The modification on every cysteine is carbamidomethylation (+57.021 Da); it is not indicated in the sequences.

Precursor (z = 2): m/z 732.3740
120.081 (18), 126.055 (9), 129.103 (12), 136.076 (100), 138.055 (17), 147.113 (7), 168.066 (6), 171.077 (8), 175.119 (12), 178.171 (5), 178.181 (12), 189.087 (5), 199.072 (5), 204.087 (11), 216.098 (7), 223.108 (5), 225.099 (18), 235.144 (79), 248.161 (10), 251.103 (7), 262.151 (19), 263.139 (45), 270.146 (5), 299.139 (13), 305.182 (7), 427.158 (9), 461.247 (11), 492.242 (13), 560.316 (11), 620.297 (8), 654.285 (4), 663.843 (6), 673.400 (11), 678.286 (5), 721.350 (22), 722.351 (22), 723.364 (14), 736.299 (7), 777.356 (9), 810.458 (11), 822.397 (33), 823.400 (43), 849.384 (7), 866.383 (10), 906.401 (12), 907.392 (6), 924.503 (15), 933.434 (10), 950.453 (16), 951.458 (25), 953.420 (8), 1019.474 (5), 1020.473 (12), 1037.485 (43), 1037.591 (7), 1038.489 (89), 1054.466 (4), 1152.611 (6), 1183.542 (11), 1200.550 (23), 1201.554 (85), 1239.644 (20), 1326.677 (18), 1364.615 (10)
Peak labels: 175.12 [y1 +R] | 461.25 [y4 +TQG] | 560.32 [y5 +V] | 673.40 [y6 +L] | 810.46 [y7 +H] | 924.50 [y8 +N] | 1037.59 [y9 +I] | 1152.61 [y10 +D] | 1239.64 [y11 +S] | 1326.68 [y12 +S] | 663.84 [y12²⁺] | 225.10 [b2 +HS] | 427.16 [b4 +SD] | 654.29 [b6 +IN] | 723.36 [precursor-H2O²⁺]
Proposed peptides:
#1 HSSDINHLVTQGR: almost certain, 99%
Formula: C60H98N22O21
Calculated mass: 1462.7277 Da
Error: +3.9 ppm
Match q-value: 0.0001
Observed mass: 1462.733 Da

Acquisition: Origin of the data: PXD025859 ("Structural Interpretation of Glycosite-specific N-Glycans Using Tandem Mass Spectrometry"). The sample: organism: Mus musculus; material: brain; treatment: hexosaminidase. Protein digestion was performed with trypsin. MS2 spectra: HCD, acquired on Orbitrap Fusion Lumos.